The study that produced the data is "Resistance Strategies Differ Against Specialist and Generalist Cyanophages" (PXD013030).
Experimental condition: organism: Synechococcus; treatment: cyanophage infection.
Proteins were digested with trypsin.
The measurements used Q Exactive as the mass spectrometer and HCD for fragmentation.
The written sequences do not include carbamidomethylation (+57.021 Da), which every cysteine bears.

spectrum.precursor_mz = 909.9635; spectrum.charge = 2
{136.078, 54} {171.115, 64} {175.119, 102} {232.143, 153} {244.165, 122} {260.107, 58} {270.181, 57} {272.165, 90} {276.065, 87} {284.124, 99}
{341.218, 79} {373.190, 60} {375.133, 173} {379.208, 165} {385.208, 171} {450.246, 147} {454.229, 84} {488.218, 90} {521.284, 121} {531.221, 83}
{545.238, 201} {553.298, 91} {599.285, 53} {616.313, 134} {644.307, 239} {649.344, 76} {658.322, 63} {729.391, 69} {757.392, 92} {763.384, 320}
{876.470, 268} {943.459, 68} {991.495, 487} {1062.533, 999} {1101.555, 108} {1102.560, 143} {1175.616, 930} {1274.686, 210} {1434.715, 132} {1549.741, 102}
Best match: LGVDCVIADINQAAFGR (99%)
Calculated mass: 1817.9094 Da
Bonds covered: 15 of 16
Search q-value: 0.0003
Neutral mass: 1817.912 Da
Stretches of unproven order: L1-G2
Marked peaks:
* 171.115 = b2
* 175.119 = y1
* 232.143 = y2
* 260.107 = int(CV)
* 270.181 = b3
* 276.065 = int(DC)
* 373.190 = int(CVI)
* 375.133 = int(VDC)
* 379.208 = y3
* 385.208 = b4
* 450.246 = y4
* 488.218 = int(DCVI)
* 521.284 = y5
* 545.238 = b5
* 616.313 = a6
* 644.307 = b6
* 649.344 = y6
* 729.391 = a7
* 757.392 = b7
* 763.384 = y7
* 876.470 = y8
* 943.459 = b9
* 991.495 = y9
* 1062.533 = y10
* 1175.616 = y11
* 1274.686 = y12
* 1434.715 = y13
* 1549.741 = y14